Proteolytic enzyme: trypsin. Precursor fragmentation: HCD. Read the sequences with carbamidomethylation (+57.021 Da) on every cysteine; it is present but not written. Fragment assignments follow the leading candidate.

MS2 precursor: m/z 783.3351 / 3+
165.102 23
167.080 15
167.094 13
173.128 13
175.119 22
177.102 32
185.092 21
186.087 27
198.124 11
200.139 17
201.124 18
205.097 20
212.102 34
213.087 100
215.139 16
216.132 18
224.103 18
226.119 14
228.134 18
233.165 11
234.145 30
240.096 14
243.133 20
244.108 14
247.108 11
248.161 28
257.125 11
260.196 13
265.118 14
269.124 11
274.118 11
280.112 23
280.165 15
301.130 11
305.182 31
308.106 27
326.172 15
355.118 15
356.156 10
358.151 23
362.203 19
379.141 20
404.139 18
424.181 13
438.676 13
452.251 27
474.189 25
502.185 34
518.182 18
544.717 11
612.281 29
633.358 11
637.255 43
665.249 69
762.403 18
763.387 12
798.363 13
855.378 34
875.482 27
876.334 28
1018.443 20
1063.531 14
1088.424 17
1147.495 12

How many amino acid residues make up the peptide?
A total of 19 residues.

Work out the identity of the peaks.
665.25 [b5]; 637.26 [a5]; 855.38 [y7]; 502.19 [b4]; 305.18 [y3]; 234.15 [y2]; 612.28 [y5]; 452.25 [y4]; 308.11 [b2]; 474.19 [a4]; 280.11 [a2]; 358.15 [GHY internal]; 379.14 [CFA internal]; 1018.44 [y8]; 216.13 [y2-H2O]; 518.18 [CGHY internal]; 404.14 [GWC internal]; 1088.42 [b9]; 326.17 [PDI internal]; 355.12 [CGH internal]; 424.18 [PNPD internal]; 438.68 [b7++]; 798.36 [y6]; 1147.50 [y9]; 544.72 [b9++]

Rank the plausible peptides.
FCGHYPNPDIEYGWCFASK, probability 99%

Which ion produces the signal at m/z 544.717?
m/z 544.717 is identified as b9++, representing the first 9 residues (FCGHYPNPD), charge 2+.

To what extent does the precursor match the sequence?
The theoretical m/z is 783.3348, which gives an error of +0.3 ppm.

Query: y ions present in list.
y2, y3, y4, y5, y6, y7, y8 and y9.

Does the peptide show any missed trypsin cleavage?
No missed sites.